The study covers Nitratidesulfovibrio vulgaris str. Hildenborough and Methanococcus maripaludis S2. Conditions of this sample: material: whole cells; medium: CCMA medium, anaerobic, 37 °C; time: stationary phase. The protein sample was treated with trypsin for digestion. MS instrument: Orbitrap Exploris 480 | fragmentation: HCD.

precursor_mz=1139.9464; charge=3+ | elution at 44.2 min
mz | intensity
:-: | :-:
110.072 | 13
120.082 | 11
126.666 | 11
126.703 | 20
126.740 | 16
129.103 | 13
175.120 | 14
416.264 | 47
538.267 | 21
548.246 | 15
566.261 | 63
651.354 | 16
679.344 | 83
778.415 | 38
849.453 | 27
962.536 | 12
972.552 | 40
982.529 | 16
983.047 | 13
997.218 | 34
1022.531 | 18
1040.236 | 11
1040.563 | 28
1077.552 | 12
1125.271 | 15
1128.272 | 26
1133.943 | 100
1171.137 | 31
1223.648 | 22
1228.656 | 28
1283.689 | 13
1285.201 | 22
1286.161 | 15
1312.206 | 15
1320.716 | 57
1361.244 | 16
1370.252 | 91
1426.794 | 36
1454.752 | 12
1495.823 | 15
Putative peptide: none found
Measured neutral mass: 3416.817 Da